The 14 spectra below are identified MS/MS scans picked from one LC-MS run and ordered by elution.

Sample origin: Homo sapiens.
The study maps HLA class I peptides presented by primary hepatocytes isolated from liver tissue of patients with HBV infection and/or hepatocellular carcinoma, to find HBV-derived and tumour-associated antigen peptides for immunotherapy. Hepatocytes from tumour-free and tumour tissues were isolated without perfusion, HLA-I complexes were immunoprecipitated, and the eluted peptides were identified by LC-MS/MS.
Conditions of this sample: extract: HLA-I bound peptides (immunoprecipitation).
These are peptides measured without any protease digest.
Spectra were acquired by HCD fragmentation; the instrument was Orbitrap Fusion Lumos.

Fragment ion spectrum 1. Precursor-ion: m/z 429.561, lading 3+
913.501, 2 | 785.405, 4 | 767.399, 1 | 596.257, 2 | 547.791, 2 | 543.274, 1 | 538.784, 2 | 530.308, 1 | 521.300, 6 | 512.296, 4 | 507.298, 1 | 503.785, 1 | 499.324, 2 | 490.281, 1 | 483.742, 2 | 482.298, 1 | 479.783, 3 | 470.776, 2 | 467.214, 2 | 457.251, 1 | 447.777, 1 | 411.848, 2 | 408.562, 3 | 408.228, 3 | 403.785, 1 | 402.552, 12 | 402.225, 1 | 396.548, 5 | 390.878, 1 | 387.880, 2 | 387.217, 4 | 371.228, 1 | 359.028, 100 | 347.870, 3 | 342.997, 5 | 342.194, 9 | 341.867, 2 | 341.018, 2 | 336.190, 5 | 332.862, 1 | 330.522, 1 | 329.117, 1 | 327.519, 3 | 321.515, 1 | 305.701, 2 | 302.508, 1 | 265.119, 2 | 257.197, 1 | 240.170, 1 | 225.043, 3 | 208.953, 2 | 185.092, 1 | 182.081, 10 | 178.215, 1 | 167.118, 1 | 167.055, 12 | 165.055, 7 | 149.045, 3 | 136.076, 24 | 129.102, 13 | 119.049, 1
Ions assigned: 182.081: y1 | 329.117: y2 | 257.197: b2 | 129.102: b2^2+ | 499.324: b4 | 479.783: b8^2+ | 265.119: y2-CH4SO | 467.214: y4-CH4SO | 596.257: y5-CH4SO | 240.170: b2-NH3 | 482.298: b4-NH3 | 305.701: b5-NH3^2+ | 470.776: b8-H2O^2+ | 408.228: p-CH4SO^3+ | 136.076: Y immonium | 408.562: p-CH4SO^3+ 13C
Assignment: KKLEKETTM[+15.9949]Y
Est. probability: 90%
Theoretical neutral mass: 1285.6588 Da | Intensity explained: 24% | Neutral mass: 1285.661 Da | Stretches of unproven order: L3-E4, K5-T8

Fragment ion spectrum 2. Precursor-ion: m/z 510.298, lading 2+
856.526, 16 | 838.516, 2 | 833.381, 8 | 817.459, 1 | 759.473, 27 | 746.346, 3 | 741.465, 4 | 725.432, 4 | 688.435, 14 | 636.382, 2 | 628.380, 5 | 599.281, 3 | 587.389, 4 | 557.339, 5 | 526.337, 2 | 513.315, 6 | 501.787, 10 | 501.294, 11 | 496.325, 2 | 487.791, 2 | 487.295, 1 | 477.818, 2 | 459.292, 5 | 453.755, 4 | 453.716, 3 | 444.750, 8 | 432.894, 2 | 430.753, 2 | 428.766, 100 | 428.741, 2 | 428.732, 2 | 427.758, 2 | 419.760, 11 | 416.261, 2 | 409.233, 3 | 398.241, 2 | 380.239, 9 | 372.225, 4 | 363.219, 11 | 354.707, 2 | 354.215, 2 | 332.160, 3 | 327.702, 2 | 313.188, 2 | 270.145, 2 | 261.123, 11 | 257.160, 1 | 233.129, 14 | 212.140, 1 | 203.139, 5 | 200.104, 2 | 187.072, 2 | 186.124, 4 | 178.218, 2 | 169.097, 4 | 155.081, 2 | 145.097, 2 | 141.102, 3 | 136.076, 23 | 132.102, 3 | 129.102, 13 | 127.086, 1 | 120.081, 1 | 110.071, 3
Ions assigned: 132.102: y1 | 203.139: y2 | 459.292: y4 | 587.389: y5 | 688.435: y6 | 759.473: y7 | 380.239: y7^2+ | 856.526: y8 | 428.766: y8^2+ | 261.123: b2 | 332.160: b3 | 817.459: b7 | 409.233: b7^2+ | 444.750: b8^2+ | 313.188: y3-H2O | 741.465: y7-H2O | 838.516: y8-H2O | 419.760: y8-H2O^2+ | 233.129: a2 | 501.294: p-H2O^2+ | 501.787: p-NH3^2+ | 141.102: int PA-CO | 169.097: int PA | 200.104: int QA | 257.160: int KQ | 270.145: int PAT | 398.241: int PATK | 526.337: int PATKK | 136.076: Y immonium
Assignment: YPATKKQAL
Est. probability: 99%
Theoretical neutral mass: 1018.5811 Da | Intensity explained: 73% | Neutral mass: 1018.581 Da | Stretches of unproven order: K6-Q7

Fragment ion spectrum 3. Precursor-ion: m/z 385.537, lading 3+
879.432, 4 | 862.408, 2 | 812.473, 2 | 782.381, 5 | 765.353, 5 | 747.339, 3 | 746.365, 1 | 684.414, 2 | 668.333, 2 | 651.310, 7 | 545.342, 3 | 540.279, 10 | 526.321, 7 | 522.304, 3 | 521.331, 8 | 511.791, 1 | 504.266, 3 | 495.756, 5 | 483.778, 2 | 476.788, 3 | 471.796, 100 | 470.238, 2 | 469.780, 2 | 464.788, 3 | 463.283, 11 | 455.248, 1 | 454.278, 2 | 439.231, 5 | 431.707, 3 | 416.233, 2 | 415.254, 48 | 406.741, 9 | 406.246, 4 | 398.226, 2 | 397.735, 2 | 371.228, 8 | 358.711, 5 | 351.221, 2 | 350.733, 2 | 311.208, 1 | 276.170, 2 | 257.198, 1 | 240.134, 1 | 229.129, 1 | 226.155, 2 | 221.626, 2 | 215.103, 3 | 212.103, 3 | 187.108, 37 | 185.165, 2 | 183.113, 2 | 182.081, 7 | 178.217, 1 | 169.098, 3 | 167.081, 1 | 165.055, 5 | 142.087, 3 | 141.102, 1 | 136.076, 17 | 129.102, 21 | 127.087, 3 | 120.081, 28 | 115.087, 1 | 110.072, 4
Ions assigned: 182.081: y1 | 439.231: y3 | 540.279: y4 | 668.333: y5 | 782.381: y6 | 879.432: y7 | 504.266: y8^2+ | 276.170: b2 | 651.310: y5-NH3 | 765.353: y6-NH3 | 862.408: y7-NH3 | 431.707: y7-NH3^2+ | 495.756: y8-NH3^2+ | 470.238: b4-NH3 | 120.081: F immonium | 136.076: Y immonium
Assignment: FKPNQTRTY
Est. probability: 99%
Theoretical neutral mass: 1153.5880 Da | Intensity explained: 24% | Neutral mass: 1153.589 Da | Stretches of unproven order: R7-T8

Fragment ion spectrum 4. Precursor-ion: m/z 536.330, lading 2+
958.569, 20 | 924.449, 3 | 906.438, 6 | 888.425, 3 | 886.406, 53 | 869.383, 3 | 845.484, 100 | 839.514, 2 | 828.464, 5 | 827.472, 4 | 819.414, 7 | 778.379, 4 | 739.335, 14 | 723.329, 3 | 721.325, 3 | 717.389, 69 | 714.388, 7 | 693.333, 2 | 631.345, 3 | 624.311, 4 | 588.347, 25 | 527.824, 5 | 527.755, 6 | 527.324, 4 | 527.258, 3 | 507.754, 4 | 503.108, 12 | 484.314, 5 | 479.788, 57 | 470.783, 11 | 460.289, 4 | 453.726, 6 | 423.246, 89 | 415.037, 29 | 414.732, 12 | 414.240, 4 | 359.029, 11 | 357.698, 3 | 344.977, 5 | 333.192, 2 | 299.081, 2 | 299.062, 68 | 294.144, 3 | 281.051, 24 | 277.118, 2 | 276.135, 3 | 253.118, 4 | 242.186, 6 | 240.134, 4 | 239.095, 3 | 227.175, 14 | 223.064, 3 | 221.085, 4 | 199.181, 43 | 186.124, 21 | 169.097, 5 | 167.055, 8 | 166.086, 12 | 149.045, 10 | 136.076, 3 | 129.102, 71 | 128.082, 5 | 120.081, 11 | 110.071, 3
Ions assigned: 460.289: y4 | 588.347: y5 | 717.389: y6 | 845.484: y7 | 423.246: y7^2+ | 958.569: y8 | 479.788: y8^2+ | 227.175: b2 | 484.314: b4 | 839.514: b7 | 470.783: b8^2+ | 827.472: y7-H2O | 828.464: y7-NH3 | 414.240: y7-H2O^2+ | 414.732: y7-NH3^2+ | 199.181: a2 | 527.324: p-H2O^2+ | 242.186: int LK
Assignment: ILKEQRATL
Est. probability: 99%
Theoretical neutral mass: 1070.6448 Da | Intensity explained: 50% | Neutral mass: 1070.645 Da | Stretches of unproven order: R6-A7
Probably mixed in: GKFDRSQSF, 2+, precursor 536.26. Ions: 166.086: y1 | 186.124: b2 | 253.118: y2 | 333.192: b3 | 624.311: y5 | 739.335: y6 | 819.414: b7 | 886.406: y7 | 906.438: b8

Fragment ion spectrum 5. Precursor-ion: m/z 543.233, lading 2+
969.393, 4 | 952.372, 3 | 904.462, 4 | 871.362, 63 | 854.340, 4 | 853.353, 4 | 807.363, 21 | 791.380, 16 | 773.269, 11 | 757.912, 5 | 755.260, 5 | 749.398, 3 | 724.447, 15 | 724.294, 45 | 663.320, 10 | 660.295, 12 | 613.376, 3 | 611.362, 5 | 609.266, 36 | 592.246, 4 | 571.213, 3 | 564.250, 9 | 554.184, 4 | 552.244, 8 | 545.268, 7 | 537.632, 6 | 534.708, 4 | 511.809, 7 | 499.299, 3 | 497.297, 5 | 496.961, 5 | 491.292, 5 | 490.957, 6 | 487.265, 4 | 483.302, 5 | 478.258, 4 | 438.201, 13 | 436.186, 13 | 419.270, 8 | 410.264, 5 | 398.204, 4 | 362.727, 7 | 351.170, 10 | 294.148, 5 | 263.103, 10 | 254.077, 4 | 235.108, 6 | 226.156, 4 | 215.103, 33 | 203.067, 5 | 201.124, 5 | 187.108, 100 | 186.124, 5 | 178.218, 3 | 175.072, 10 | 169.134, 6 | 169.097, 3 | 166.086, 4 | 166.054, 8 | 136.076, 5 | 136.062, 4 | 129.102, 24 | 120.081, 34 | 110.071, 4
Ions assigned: 166.054: y1 | 294.148: y2 | 351.170: y3 | 438.201: y4 | 552.244: y5 | 609.266: y6 | 724.294: y7 | 871.362: y8 | 436.186: y8^2+ | 215.103: b2 | 545.268: y6-CH4SO | 592.246: y6-NH3 | 660.295: y7-CH4SO | 807.363: y8-CH4SO | 853.353: y8-H2O | 854.340: y8-NH3 | 187.108: a2 | 186.124: int GK | 235.108: int FD-CO | 263.103: int FD | 120.081: F immonium
Assignment: DVFDGNSGKM[+15.9949]
Est. probability: 99%
Theoretical neutral mass: 1084.4495 Da | Intensity explained: 63% | Neutral mass: 1084.451 Da | Stretches of unproven order: D1-V2

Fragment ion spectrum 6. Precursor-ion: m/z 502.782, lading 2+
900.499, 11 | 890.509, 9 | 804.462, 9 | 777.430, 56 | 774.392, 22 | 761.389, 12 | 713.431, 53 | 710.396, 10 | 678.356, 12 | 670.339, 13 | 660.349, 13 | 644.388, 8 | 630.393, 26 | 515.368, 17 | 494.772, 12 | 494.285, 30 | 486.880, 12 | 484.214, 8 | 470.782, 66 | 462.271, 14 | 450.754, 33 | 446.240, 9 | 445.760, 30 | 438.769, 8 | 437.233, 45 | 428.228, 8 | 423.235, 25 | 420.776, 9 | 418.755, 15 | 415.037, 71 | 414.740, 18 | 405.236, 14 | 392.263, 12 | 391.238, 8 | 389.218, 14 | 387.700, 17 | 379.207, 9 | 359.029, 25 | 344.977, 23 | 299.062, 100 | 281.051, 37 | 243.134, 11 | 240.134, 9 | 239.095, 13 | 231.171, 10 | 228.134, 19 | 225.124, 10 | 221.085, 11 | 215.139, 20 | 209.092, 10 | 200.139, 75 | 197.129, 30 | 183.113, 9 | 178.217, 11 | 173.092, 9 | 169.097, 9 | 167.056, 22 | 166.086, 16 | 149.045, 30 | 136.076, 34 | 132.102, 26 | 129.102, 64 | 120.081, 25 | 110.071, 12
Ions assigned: 132.102: y1 | 231.171: y2 | 515.368: y4 | 630.393: y5 | 777.430: y6 | 389.218: y6^2+ | 890.509: y7 | 445.760: y7^2+ | 228.134: b2 | 774.392: b6 | 387.700: b6^2+ | 437.233: b7^2+ | 713.431: y6-CH4SO | 710.396: b6-CH4SO | 428.228: b7-H2O^2+ | 200.139: a2 | 470.782: p-CH4SO^2+
Assignment: NLM[+15.9949]DRKVL
Est. probability: 99%
Theoretical neutral mass: 1003.5485 Da | Intensity explained: 35% | Neutral mass: 1003.549 Da | Stretches of unproven order: R5-K6

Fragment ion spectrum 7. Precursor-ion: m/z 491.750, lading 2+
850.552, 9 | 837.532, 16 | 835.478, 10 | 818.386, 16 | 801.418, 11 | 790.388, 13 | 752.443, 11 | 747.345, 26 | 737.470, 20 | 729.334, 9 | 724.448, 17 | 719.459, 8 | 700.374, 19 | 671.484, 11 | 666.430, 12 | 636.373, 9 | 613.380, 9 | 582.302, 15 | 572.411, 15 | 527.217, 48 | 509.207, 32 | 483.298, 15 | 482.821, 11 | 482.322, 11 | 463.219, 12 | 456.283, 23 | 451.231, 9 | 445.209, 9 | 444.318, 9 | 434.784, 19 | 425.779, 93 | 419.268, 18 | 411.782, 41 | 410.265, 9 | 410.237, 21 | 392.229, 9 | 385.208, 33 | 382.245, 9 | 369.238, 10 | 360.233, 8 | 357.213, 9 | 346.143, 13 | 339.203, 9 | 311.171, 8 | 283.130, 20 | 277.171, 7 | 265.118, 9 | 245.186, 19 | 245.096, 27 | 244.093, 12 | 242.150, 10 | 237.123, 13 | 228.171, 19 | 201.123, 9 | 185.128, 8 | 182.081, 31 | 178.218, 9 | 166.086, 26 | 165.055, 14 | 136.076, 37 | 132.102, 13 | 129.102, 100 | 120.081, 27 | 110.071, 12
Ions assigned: 182.081: y1 | 283.130: y2 | 527.217: y4 | 228.171: b2 | 456.283: b4 | 277.171: b5^2+ | 700.374: b6 | 801.418: b7 | 265.118: y2-H2O | 463.219: y4-CH4SO | 509.207: y4-H2O | 636.373: b6-CH4SO | 339.203: int KVE-H2O | 346.143: int PM[+15.9949]T | 357.213: int KVE | 136.076: Y immonium
Assignment: VKVEPM[+15.9949]TY
Est. probability: 95%
Theoretical neutral mass: 981.4841 Da | Intensity explained: 26% | Neutral mass: 981.485 Da | Stretches of unproven order: V1-K2, V3-E4

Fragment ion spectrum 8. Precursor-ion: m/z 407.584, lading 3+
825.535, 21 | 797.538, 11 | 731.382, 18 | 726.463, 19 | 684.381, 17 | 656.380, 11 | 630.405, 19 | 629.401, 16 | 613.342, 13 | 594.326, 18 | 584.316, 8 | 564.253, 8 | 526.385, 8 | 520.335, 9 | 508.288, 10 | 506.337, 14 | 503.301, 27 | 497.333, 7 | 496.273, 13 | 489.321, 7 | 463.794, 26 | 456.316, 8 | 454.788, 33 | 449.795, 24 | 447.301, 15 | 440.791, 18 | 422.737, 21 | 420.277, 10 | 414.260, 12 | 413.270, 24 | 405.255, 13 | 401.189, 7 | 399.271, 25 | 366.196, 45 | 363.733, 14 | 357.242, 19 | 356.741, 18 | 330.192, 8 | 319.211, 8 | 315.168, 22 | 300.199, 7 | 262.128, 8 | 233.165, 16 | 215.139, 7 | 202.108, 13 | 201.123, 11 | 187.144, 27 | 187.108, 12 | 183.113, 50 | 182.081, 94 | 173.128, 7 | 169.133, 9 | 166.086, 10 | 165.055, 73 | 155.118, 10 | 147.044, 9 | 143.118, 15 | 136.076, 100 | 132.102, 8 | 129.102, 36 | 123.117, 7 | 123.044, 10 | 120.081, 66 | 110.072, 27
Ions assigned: 182.081: y1 | 526.385: b4 | 726.463: b6 | 363.733: b6^2+ | 825.535: b7 | 413.270: b7^2+ | 463.794: b8^2+ | 520.335: b9^2+ | 319.211: b5-H2O^2+ | 454.788: b8-H2O^2+ | 797.538: a7 | 136.076: Y immonium
Assignment: RKLKEAVTLY
Est. probability: 99%
Theoretical neutral mass: 1219.7289 Da | Intensity explained: 29% | Neutral mass: 1219.730 Da | Stretches of unproven order: R1-K4, E5-A6

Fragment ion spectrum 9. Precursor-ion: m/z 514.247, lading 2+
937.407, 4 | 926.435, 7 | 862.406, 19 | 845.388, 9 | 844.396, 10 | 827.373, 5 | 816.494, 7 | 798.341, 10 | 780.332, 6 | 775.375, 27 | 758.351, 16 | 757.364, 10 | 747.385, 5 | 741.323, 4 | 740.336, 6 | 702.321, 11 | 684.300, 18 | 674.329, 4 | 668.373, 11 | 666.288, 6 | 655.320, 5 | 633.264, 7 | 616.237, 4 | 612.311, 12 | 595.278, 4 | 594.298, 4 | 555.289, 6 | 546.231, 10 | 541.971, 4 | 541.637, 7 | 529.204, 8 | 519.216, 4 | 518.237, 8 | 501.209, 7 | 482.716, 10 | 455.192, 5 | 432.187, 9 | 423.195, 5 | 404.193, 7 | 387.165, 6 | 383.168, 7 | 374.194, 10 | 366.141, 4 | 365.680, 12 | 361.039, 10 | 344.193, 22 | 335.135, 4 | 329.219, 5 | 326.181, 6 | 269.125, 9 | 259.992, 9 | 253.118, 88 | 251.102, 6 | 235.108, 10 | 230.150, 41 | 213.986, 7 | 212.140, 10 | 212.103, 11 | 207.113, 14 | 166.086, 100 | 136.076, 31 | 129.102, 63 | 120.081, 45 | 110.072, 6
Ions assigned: 166.086: y1 | 253.118: y2 | 684.300: y6 | 798.341: y7 | 926.435: y8 | 230.150: b2 | 344.193: b3 | 555.289: b5 | 612.311: b6 | 775.375: b7 | 862.406: b8 | 235.108: y2-H2O | 455.192: y4-H2O | 666.288: y6-H2O | 780.332: y7-H2O | 212.140: b2-H2O | 326.181: b3-H2O | 594.298: b6-H2O | 757.364: b7-H2O | 758.351: b7-NH3 | 844.396: b8-H2O | 423.195: b8-NH3^2+ | 212.103: int NP | 251.102: int YS | 269.125: int PNG | 335.135: int NGY | 383.168: int NPNG | 432.187: int PNGY | 120.081: F immonium | 136.076: Y immonium
Assignment: TKNPNGYSF
Est. probability: 99%
Theoretical neutral mass: 1026.4771 Da | Intensity explained: 65% | Neutral mass: 1026.479 Da | Stretches of unproven order: P4-N5

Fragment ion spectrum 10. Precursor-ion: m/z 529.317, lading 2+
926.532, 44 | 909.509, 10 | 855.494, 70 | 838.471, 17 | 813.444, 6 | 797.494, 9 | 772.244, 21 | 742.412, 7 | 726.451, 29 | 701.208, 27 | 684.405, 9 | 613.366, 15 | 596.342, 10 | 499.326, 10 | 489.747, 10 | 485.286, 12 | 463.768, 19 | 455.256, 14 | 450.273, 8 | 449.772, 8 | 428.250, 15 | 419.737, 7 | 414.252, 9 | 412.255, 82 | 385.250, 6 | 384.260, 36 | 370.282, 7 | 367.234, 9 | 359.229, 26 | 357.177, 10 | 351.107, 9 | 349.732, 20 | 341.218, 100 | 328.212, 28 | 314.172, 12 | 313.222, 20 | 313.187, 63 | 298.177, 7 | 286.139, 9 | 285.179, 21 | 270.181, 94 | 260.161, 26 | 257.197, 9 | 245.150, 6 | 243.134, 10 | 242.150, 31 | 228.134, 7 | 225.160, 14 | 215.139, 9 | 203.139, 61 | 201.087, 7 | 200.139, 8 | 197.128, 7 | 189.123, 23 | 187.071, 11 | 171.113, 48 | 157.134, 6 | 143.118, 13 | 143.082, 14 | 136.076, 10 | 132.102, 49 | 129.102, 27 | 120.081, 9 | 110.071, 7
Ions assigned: 132.102: y1 | 203.139: y2 | 257.197: b2 | 370.282: b3 | 499.326: b4 | 613.366: b5 | 726.451: b6 | 855.494: b7 | 428.250: b7^2+ | 926.532: b8 | 463.768: b8^2+ | 314.172: y3-H2O | 596.342: b5-NH3 | 838.471: b7-NH3 | 419.737: b7-NH3^2+ | 909.509: b8-NH3 | 455.256: b8-NH3^2+ | 357.177: int IEN
Assignment: KKIENLEAL
Est. probability: 99%
Theoretical neutral mass: 1056.6179 Da | Intensity explained: 30% | Neutral mass: 1056.619 Da | Stretches of unproven order: none

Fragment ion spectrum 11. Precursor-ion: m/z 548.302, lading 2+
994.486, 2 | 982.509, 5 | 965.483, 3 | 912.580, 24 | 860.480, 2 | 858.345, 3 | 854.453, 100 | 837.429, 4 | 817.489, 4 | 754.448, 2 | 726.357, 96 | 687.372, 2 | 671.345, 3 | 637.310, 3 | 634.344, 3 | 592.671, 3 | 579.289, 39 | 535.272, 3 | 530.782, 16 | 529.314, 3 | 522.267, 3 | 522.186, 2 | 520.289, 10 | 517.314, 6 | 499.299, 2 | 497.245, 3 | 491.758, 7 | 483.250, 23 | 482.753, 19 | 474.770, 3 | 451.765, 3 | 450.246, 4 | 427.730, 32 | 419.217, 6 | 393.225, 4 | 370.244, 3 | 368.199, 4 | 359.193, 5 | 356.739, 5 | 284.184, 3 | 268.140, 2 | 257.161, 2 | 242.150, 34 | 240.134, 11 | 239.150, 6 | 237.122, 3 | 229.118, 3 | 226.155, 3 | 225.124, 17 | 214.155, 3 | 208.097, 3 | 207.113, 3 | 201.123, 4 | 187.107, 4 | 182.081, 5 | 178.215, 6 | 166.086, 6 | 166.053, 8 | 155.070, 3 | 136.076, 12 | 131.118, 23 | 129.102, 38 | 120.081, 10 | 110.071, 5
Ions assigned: 166.086: y1 | 237.122: y2 | 393.225: y3 | 522.267: y4 | 579.289: y5 | 726.357: y6 | 854.453: y7 | 427.730: y7^2+ | 982.509: y8 | 491.758: y8^2+ | 242.150: b2 | 370.244: b3 | 517.314: b4 | 837.429: y7-NH3 | 419.217: y7-NH3^2+ | 965.483: y8-NH3 | 482.753: y8-H2O^2+ | 483.250: y8-NH3^2+ | 225.124: b2-NH3 | 499.299: b4-H2O | 214.155: a2 | 257.161: int QK | 120.081: F immonium
Assignment: LQKFGERAF
Est. probability: 99%
Theoretical neutral mass: 1094.5873 Da | Intensity explained: 63% | Neutral mass: 1094.589 Da | Stretches of unproven order: none

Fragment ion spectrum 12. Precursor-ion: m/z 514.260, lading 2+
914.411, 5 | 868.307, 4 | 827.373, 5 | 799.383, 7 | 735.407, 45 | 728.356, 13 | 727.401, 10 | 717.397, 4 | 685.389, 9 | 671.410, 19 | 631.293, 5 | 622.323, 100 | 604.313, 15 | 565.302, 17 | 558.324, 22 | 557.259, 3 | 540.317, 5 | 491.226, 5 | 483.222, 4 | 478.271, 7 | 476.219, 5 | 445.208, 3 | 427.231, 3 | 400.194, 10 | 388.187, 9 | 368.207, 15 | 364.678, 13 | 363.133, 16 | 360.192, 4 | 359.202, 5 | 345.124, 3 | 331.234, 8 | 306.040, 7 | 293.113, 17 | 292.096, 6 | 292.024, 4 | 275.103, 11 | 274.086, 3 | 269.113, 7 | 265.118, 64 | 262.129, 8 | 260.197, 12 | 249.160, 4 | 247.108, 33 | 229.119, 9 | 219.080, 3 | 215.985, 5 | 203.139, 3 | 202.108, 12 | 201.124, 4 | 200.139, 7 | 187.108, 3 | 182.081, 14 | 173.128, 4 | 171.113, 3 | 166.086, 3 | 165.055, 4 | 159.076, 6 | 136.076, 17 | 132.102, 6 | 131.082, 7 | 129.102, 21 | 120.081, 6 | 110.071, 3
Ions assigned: 132.102: y1 | 260.197: y2 | 331.234: y3 | 478.271: y4 | 565.302: y5 | 622.323: y6 | 735.407: y7 | 368.207: y7^2+ | 293.113: b2 | 558.324: y6-CH4SO | 604.313: y6-H2O | 671.410: y7-CH4SO | 717.397: y7-H2O | 359.202: y7-H2O^2+ | 275.103: b2-H2O | 388.187: b3-H2O | 445.208: b4-H2O | 265.118: a2 | 171.113: int LG | 200.139: int AK | 219.080: int M[+15.9949]A | 274.086: int GSM[+15.9949]-H2O | 292.096: int GSM[+15.9949] | 363.133: int GSM[+15.9949]A | 136.076: Y immonium
Assignment: EYLGSM[+15.9949]AKI
Est. probability: 99%
Theoretical neutral mass: 1026.5056 Da | Intensity explained: 61% | Neutral mass: 1026.505 Da | Stretches of unproven order: E1-Y2

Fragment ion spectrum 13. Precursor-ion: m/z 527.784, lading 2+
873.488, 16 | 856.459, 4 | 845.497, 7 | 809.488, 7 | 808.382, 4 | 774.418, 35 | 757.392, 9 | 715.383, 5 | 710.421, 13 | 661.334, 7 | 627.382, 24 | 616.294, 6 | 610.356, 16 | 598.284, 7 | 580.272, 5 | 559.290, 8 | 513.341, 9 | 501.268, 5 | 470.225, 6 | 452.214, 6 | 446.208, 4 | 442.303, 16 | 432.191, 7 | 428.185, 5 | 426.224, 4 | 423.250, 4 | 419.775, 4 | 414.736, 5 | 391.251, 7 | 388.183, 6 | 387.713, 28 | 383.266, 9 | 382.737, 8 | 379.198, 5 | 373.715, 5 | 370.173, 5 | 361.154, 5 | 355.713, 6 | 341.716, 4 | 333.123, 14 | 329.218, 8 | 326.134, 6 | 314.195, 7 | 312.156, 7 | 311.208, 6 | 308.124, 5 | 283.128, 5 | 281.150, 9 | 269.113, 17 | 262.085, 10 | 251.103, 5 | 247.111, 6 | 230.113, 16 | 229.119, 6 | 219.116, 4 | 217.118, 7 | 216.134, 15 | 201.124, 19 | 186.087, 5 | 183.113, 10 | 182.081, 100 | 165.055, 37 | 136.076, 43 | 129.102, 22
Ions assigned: 182.081: y1 | 281.150: y2 | 428.185: y3 | 216.134: b2 | 329.218: b3 | 442.303: b4 | 513.341: b5 | 627.382: b6 | 314.195: b6^2+ | 774.418: b7 | 387.713: b7^2+ | 873.488: b8 | 311.208: b3-H2O | 610.356: b6-NH3 | 710.421: b7-CH4SO | 757.392: b7-NH3 | 379.198: b7-NH3^2+ | 809.488: b8-CH4SO | 856.459: b8-NH3 | 845.497: a8 | 186.087: int AN | 219.116: int M[+15.9949]V-CO | 247.111: int M[+15.9949]V | 262.085: int NM[+15.9949] | 333.123: int ANM[+15.9949] | 361.154: int NM[+15.9949]V | 432.191: int ANM[+15.9949]V | 446.208: int LANM[+15.9949] | 136.076: Y immonium
Assignment: SKLLANM[+15.9949]VY
Est. probability: 99%
Theoretical neutral mass: 1053.5529 Da | Intensity explained: 60% | Neutral mass: 1053.553 Da | Stretches of unproven order: S1-K2

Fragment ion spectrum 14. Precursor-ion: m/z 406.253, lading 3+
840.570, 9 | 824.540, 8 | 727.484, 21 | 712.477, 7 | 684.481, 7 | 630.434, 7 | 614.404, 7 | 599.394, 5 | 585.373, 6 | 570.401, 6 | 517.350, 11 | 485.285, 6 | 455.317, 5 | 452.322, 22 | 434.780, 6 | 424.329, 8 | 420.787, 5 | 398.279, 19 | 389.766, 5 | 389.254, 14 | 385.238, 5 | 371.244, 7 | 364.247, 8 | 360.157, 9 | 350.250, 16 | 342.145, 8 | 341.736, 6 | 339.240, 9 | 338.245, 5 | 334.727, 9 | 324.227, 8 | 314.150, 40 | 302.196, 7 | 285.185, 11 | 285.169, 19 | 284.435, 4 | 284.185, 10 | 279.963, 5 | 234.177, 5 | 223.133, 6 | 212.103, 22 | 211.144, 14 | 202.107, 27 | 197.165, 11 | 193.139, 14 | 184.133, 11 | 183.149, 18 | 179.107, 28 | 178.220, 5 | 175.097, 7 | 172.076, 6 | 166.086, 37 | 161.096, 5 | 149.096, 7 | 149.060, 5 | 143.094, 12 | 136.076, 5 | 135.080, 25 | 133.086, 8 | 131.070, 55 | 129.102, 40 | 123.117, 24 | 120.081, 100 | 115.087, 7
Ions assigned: 166.086: y1 | 389.254: b3 | 517.350: b4 | 614.404: b5 | 727.484: b6 | 364.247: b6^2+ | 840.570: b7 | 420.787: b7^2+ | 360.157: y3-NH3 | 371.244: b3-H2O | 324.227: int PII | 339.240: int LKP | 452.322: int LKPI | 120.081: F immonium
Assignment: KFLKPIIPNF
Est. probability: 99%
Theoretical neutral mass: 1215.7380 Da | Intensity explained: 31% | Neutral mass: 1215.737 Da | Stretches of unproven order: K1-L3, P8-N9